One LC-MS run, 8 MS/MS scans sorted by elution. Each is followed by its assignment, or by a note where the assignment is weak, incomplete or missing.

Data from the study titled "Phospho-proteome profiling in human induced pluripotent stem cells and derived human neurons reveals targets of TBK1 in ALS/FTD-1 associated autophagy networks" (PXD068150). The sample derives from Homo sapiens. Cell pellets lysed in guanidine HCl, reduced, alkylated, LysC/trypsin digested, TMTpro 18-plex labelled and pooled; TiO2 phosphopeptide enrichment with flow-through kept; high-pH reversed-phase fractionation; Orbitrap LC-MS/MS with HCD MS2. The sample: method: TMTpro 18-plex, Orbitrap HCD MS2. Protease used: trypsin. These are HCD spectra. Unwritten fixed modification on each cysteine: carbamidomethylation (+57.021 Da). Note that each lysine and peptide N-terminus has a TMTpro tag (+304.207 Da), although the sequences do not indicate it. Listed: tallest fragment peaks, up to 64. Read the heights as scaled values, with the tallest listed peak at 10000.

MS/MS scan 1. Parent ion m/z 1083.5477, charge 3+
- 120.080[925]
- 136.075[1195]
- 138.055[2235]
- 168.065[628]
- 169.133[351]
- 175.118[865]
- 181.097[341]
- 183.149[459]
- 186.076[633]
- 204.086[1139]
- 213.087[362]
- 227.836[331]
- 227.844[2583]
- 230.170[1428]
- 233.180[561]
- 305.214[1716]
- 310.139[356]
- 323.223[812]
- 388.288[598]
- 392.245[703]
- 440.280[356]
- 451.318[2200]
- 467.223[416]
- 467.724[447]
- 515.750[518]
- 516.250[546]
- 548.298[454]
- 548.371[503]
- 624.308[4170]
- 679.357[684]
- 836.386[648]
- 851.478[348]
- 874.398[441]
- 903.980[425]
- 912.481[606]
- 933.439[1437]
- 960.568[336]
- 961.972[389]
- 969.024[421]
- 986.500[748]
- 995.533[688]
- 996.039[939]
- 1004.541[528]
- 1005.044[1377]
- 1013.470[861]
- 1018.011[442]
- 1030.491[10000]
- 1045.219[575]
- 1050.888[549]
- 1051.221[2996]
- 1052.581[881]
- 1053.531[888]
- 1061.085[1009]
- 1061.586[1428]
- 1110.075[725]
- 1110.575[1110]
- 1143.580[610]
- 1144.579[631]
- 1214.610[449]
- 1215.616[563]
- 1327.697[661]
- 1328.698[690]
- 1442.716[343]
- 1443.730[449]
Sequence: SSS[+79.9663]TGNLLDKDDLAIPPPDYGAASR 0.50; alternatively SS[+79.9663]STGNLLDKDDLAIPPPDYGAASR 0.35; alternatively SSST[+79.9663]GNLLDKDDLAIPPPDYGAASR 0.10
Protein: BAR/IMD domain-containing adapter protein 2 (BAIAP2, Q9UQB8)
Assignments under the best match: 175.12 = y(1)+; 624.31 = y(6)+; 836.39 = y(8)+; 933.44 = y(9)+; 467.22 = y(9)++; 1030.49 = y(10)+; 515.75 = y(10)++; 1143.58 = y(11)+; 1214.61 = y(12)+; 1327.70 = y(13)+; 1442.72 = y(14)+; 995.53 = y(16)++; 392.25 = b(1)+; 1018.01 = b(13)++; 1053.53 = b(14)++; 1110.08 = b(15)++; 548.30 = b(3)-H3PO4+; 912.48 = b(12)-H3PO4++; 969.02 = b(13)-H3PO4++; 1004.54 = b(14)-H3PO4++; 1061.09 = b(15)-H3PO4++; 1050.89 = prec-H3PO4+++; 213.09 = int PD; 310.14 = int PPD; 136.08 = immonium Y; 305.21 = tag ion; 467.72 = y(9)++ M+1; 516.25 = y(10)++ M+1; 996.04 = y(16)++ M+1; 1061.59 = b(15)-H3PO4++ M+1; 1110.58 = b(15)++ M+1; 1144.58 = y(11)+ M+1; 1215.62 = y(12)+ M+1; 1328.70 = y(13)+ M+1; 1443.73 = y(14)+ M+1

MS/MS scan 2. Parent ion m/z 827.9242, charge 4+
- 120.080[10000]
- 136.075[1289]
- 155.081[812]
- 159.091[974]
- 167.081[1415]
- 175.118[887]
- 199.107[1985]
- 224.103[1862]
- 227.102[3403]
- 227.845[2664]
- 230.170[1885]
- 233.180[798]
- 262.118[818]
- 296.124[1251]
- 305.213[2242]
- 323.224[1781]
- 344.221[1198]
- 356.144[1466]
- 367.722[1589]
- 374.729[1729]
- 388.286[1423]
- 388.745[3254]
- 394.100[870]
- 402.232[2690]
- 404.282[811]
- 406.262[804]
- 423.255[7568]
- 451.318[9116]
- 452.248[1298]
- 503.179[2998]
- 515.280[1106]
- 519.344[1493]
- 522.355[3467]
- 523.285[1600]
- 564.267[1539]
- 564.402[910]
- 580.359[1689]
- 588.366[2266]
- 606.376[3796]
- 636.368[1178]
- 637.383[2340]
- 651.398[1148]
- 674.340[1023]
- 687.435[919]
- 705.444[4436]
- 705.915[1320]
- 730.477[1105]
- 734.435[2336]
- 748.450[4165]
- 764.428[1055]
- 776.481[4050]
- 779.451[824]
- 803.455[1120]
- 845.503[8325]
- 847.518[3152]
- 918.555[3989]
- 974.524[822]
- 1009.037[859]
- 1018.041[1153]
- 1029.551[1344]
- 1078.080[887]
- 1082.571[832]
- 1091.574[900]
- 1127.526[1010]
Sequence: M[+15.9949]AIQVDKFNFESFPES[+79.9663]PGEK 0.99
Error: +0.6 ppm
Protein: Trafficking protein particle complex subunit 9 (TRAPPC9, Q96Q05)
Assignments: 451.32 = y(1)+; 580.36 = y(2)+; 637.38 = y(3)+; 734.44 = y(4)+; 367.72 = y(4)++; 1127.53 = y(7)+; 564.27 = y(7)++; 452.25 = b(1)+; 523.29 = b(2)+; 636.37 = b(3)+; 764.43 = b(4)+; 705.92 = b(7)++; 779.45 = b(8)++; 974.52 = b(11)++; 1018.04 = b(12)++; 1091.57 = b(13)++; 803.46 = y(5)-H3PO4+; 402.23 = y(5)-H3PO4++; 1029.55 = y(7)-H3PO4+; 515.28 = y(7)-H3PO4++; 1009.04 = b(12)-H2O++; 1082.57 = b(13)-H2O++; 155.08 = int PG; 199.11 = int PE-CO; 227.10 = int PE; 262.12 = int FN; 394.10 = int PES[+79.9663]; 120.08 = immonium F; 305.21 = tag ion

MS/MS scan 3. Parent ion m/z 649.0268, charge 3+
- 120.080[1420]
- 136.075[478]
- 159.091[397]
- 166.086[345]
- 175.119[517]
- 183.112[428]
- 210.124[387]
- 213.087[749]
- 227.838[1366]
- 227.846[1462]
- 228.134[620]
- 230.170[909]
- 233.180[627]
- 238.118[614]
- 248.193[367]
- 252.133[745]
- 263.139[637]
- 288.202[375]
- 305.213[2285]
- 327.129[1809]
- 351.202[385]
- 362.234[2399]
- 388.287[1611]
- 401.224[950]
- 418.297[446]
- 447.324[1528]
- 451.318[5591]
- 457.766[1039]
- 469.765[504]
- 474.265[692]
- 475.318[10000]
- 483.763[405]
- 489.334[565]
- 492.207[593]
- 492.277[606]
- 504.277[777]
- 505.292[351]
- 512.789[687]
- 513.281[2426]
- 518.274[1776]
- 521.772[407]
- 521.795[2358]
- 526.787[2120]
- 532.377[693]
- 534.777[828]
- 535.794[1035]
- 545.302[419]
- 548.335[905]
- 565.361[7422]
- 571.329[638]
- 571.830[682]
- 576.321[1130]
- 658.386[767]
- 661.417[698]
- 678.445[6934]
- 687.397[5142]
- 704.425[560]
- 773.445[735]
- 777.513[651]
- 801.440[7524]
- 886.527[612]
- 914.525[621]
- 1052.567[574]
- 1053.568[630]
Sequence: GLPDNIS[+79.9663]SVLNK 0.85; alternatively GLPDNISS[+79.9663]VLNK 0.10
Error: +0.4 ppm
Protein: UTP--glucose-1-phosphate uridylyltransferase (UGP2, Q16851)
Assignments under the best match: 451.32 = y(1)+; 565.36 = y(2)+; 678.45 = y(3)+; 777.51 = y(4)+; 362.23 = b(1)+; 475.32 = b(2)+; 687.40 = b(4)+; 801.44 = b(5)+; 914.53 = b(6)+; 548.34 = y(2)-NH3+; 661.42 = y(3)-NH3+; 447.32 = a(2)+; 773.45 = a(5)+; 886.53 = a(6)+; 213.09 = int PD; 228.13 = int NI; 327.13 = int PDN; 305.21 = tag ion

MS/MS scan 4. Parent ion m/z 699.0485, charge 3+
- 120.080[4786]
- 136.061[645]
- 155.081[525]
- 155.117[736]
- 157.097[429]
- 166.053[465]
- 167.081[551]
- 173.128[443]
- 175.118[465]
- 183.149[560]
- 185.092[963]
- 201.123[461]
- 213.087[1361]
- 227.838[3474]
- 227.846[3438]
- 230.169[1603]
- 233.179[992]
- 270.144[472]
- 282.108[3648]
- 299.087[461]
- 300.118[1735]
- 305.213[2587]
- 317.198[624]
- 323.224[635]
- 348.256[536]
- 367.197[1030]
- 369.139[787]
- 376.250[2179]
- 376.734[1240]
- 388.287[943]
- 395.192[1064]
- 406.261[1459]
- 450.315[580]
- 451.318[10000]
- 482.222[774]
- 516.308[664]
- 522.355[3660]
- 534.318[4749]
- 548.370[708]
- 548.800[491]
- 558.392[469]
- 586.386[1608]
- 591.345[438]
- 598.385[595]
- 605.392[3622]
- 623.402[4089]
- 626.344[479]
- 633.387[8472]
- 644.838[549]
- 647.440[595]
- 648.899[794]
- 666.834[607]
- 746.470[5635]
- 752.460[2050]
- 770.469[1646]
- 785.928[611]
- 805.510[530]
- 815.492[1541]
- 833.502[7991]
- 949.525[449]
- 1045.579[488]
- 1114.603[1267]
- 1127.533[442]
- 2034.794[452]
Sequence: TQVLSPDS[+79.9663]LFTAK 0.95
Error: -1.1 ppm
Protein: Afadin (AFDN, P55196)
Assignments: 451.32 = y(1)+; 522.36 = y(2)+; 623.40 = y(3)+; 770.47 = y(4)+; 406.26 = b(1)+; 534.32 = b(2)+; 633.39 = b(3)+; 746.47 = b(4)+; 833.50 = b(5)+; 1045.58 = b(7)+; 752.46 = y(4)-H2O+; 376.73 = y(4)-H2O++; 626.34 = y(9)-H3PO4++; 516.31 = b(2)-H2O+; 815.49 = b(5)-H2O+; 1114.60 = b(8)-H3PO4+; 605.39 = a(3)+; 805.51 = a(5)+; 157.10 = int SP-CO; 167.08 = int SP-H2O; 173.13 = int LS-CO; 185.09 = int SP; 201.12 = int LS; 213.09 = int PD; 282.11 = int SPD-H2O; 300.12 = int SPD; 120.08 = immonium F; 305.21 = tag ion

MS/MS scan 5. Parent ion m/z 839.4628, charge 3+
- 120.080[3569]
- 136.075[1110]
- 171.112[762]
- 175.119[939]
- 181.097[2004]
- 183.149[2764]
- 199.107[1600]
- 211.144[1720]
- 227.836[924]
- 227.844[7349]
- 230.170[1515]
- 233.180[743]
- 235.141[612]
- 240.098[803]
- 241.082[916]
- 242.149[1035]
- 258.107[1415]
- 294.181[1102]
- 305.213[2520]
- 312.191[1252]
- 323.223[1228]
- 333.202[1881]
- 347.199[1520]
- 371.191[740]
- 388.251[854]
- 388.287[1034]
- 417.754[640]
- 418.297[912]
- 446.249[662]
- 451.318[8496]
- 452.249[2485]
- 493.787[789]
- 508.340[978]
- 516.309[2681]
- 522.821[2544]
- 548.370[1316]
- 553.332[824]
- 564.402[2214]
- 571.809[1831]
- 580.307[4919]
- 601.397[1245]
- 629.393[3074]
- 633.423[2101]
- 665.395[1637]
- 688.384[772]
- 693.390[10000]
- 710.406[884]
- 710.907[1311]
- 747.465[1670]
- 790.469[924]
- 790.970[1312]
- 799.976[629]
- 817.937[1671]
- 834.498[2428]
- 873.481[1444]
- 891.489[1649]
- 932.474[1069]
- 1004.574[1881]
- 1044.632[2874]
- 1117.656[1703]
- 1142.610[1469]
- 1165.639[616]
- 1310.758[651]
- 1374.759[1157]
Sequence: M[+15.9949]QIPTLLQEPLSNS[+79.9663]LK 0.98
Error: +1.9 ppm
Protein: Transcriptional regulator Kaiso (ZBTB33, Q86T24)
Assignments: 451.32 = y(1)+; 564.40 = y(2)+; 932.47 = y(5)+; 1142.61 = y(7)+; 571.81 = y(7)++; 452.25 = b(1)+; 580.31 = b(2)+; 693.39 = b(3)+; 891.49 = b(5)+; 1004.57 = b(6)+; 1117.66 = b(7)+; 1374.76 = b(9)+; 633.42 = y(3)-H3PO4+; 747.47 = y(4)-H3PO4+; 834.50 = y(5)-H3PO4+; 417.75 = y(5)-H3PO4++; 1044.63 = y(7)-H3PO4+; 522.82 = y(7)-H3PO4++; 516.31 = b(2)-CH4SO+; 629.39 = b(3)-CH4SO+; 873.48 = b(5)-H2O+; 1310.76 = b(9)-CH4SO+; 665.40 = a(3)+; 171.11 = int PT-CO; 181.10 = int PT-H2O; 183.15 = int IP-CO; 199.11 = int PT; 211.14 = int IP; 240.10 = int QE-H2O; 242.15 = int QI; 258.11 = int QE; 294.18 = int IPT-H2O; 312.19 = int IPT; 371.19 = int LQE; 553.33 = int PTLLQ; 305.21 = tag ion

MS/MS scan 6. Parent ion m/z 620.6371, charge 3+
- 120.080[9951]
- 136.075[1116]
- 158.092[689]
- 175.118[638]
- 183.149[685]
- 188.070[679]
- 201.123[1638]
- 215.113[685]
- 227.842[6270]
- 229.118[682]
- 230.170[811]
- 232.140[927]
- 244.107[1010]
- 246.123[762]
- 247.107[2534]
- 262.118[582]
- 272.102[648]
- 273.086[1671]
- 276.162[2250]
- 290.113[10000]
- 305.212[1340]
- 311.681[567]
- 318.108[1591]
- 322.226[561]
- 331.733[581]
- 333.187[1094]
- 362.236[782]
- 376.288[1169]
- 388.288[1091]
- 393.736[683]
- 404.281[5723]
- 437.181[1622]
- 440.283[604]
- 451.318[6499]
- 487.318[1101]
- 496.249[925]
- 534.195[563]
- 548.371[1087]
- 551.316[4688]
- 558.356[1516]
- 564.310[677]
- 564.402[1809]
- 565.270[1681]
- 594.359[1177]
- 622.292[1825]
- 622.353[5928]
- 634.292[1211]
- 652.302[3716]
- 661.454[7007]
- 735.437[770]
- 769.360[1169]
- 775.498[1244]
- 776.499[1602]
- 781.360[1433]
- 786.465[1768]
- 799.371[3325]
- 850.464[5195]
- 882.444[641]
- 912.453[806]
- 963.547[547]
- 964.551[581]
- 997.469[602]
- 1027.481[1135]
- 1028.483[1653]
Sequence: VM[+15.9949]ALDIFSS[+79.9663]YTGR 0.90; alternatively VM[+15.9949]ALDIFS[+79.9663]SYTGR 0.05
Error: +1.8 ppm
Protein: Multiple PDZ domain protein (MPDZ, O75970)
Assignments under the best match: 175.12 = y(1)+; 232.14 = y(2)+; 333.19 = y(3)+; 496.25 = y(4)+; 404.28 = b(1)+; 551.32 = b(2)+; 622.35 = b(3)+; 735.44 = b(4)+; 850.46 = b(5)+; 963.55 = b(6)+; 158.09 = y(1)-NH3+; 215.11 = y(2)-NH3+; 565.27 = y(5)-H3PO4+; 652.30 = y(6)-H3PO4+; 799.37 = y(7)-H3PO4+; 912.45 = y(8)-H3PO4+; 1027.48 = y(9)-H3PO4+; 487.32 = b(2)-CH4SO+; 558.36 = b(3)-CH4SO+; 786.47 = b(5)-CH4SO+; 376.29 = a(1)+; 594.36 = a(3)+; 201.12 = int LD-CO; 229.12 = int LD; 120.08 = immonium F; 136.08 = immonium Y; 305.21 = tag ion; 964.55 = b(6)+ M+1

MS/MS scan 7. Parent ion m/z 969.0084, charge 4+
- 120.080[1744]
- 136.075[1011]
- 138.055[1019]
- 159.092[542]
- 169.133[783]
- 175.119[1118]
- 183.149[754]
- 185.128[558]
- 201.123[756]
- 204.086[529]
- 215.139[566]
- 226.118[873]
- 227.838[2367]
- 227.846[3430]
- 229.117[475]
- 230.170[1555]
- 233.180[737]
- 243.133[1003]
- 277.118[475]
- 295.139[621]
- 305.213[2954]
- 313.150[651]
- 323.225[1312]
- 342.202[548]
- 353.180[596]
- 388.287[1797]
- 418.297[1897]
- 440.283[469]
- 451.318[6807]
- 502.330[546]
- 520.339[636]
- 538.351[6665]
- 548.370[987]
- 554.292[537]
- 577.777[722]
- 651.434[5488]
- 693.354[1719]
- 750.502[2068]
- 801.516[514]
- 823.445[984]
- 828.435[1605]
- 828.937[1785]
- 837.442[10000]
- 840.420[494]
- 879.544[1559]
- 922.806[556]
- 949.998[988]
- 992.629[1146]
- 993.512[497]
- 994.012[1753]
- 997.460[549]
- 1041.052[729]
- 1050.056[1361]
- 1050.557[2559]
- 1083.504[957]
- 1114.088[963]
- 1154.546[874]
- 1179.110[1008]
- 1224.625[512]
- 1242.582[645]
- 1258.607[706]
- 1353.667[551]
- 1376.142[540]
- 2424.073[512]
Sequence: ICDFENASKPQSIQES[+79.9663]TGSIIEVLSK 0.40; alternatively ICDFENASKPQSIQESTGS[+79.9663]IIEVLSK 0.35; alternatively ICDFENASKPQSIQEST[+79.9663]GSIIEVLSK 0.20
Protein: Peroxisomal multifunctional enzyme type 2 (HSD17B4, P51659)
Assignments under the best match: 451.32 = y(1)+; 538.35 = y(2)+; 651.43 = y(3)+; 750.50 = y(4)+; 879.54 = y(5)+; 992.63 = y(6)+; 418.30 = b(1)+; 693.35 = b(3)+; 840.42 = b(4)+; 1083.50 = b(6)+; 1154.55 = b(7)+; 837.44 = b(9)++; 950.00 = b(11)++; 993.51 = b(12)++; 1050.06 = b(13)++; 1114.09 = b(14)++; 520.34 = y(2)-H2O+; 828.44 = b(9)-H2O++; 1041.05 = b(13)-H2O++; 1376.14 = b(19)-NH3++; 201.12 = int SI; 215.14 = int IE-CO; 226.12 = int PQ; 229.12 = int EV; 243.13 = int IE; 277.12 = int FE; 295.14 = int PQS-H2O; 313.15 = int PQS; 342.20 = int IEV; 554.29 = int PQSIQ; 120.08 = immonium F; 305.21 = tag ion; 828.94 = b(9)-H2O++ M+1; 1050.56 = b(13)++ M+1

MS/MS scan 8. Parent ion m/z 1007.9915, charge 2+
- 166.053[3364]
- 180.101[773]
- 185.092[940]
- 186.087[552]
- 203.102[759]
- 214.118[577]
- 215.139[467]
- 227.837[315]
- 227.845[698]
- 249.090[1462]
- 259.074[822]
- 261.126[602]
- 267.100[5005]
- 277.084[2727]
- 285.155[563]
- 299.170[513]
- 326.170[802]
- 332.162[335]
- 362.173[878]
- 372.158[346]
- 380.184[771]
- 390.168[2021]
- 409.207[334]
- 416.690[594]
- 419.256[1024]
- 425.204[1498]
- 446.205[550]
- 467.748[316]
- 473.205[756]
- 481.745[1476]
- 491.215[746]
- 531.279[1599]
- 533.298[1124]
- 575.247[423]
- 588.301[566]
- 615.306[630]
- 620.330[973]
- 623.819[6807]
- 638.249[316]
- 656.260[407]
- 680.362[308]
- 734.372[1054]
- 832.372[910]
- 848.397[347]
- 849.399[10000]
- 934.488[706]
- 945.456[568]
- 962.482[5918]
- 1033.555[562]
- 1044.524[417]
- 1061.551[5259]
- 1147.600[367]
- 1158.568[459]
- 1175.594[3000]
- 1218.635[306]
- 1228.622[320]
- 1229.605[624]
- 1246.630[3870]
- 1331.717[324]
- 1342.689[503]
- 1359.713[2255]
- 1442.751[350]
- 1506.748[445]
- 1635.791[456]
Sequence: NNSNDIVNAIM[+15.9949]ELTM[+15.9949] 0.99
Error: +0.6 ppm
Protein: Nascent polypeptide-associated complex subunit alpha (NACA, Q13765)
Assignments: 166.05 = y(1)+; 267.10 = y(2)+; 380.18 = y(3)+; 656.26 = y(5)+; 419.26 = b(1)+; 533.30 = b(2)+; 620.33 = b(3)+; 734.37 = b(4)+; 849.40 = b(5)+; 962.48 = b(6)+; 1061.55 = b(7)+; 1175.59 = b(8)+; 1246.63 = b(9)+; 1359.71 = b(10)+; 1506.75 = b(11)+; 1635.79 = b(12)+; 203.10 = y(2)-CH4SO+; 249.09 = y(2)-H2O+; 362.17 = y(3)-H2O+; 491.22 = y(4)-H2O+; 638.25 = y(5)-H2O+; 832.37 = b(5)-NH3+; 945.46 = b(6)-NH3+; 1044.52 = b(7)-NH3+; 1158.57 = b(8)-NH3+; 1228.62 = b(9)-H2O+; 1229.61 = b(9)-NH3+; 1342.69 = b(10)-NH3+; 1442.75 = b(11)-CH4SO+; 934.49 = a(6)+; 1033.56 = a(7)+; 1147.60 = a(8)+; 1218.64 = a(9)+; 1331.72 = a(10)+; 186.09 = int NA; 214.12 = int VN; 215.14 = int LT; 259.07 = int M[+15.9949]E-H2O; 261.13 = int IM[+15.9949]; 277.08 = int M[+15.9949]E; 285.16 = int VNA; 299.17 = int NAI; 332.16 = int AIM[+15.9949]; 372.16 = int IM[+15.9949]E-H2O; 390.17 = int IM[+15.9949]E; 446.21 = int NAIM[+15.9949]